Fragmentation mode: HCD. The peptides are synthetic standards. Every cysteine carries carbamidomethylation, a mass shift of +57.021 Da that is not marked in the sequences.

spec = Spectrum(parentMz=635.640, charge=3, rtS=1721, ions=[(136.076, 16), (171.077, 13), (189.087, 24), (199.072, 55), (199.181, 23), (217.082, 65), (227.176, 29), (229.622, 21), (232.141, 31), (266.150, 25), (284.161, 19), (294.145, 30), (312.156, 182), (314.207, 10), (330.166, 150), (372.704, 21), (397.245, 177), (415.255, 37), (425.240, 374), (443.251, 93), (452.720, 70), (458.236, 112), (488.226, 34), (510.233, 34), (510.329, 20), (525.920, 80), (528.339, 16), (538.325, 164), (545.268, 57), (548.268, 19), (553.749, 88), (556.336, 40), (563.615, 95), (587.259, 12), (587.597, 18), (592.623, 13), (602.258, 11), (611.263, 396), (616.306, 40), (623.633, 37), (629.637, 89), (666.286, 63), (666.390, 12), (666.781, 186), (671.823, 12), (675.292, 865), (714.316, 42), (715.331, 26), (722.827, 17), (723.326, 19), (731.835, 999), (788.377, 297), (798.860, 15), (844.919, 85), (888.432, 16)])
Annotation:
- 189.087: a2
- 199.072: b2-H2O
- 199.181: int. LL-CO
- 217.082: b2
- 227.176: int. LL
- 229.622: y4++
- 232.141: y2
- 312.156: b3-H2O
- 314.207: int. SLL
- 330.166: b3
- 372.704: y7++
- 415.255: a4
- 425.240: b4-H2O
- 443.251: b4
- 452.720: y8++
- 458.236: y4
- 510.233: y9++
- 525.920: y14+++
- 528.339: a5
- 538.325: b5-H2O
- 545.268: y5
- 553.749: y10++
- 556.336: b5
- 563.615: y15+++
- 592.623: y16+++
- 602.258: y11-H2O++
- 611.263: y11++
- 616.306: y6
- 629.637: prec-H2O+++
- 666.286: y12-H2O++
- 666.390: b6-H2O
- 666.781: y12-NH3++
- 671.823: b12-H2O++
- 675.292: y12++
- 715.331: b13-H2O++
- 722.827: y13-H2O++
- 723.326: y13-NH3++
- 731.835: y13++
- 788.377: y14++
- 844.919: y15++
- 888.432: y16++
Best candidate: ESLLLQDSDCKASPEGR
Conf.: near certain, 99%
Lower-ranked matches: none close
Modified residues: only the fixed ones | Share of listed intensity explained: 91% | Residues the ladder does not order: P14-E15, G16-R17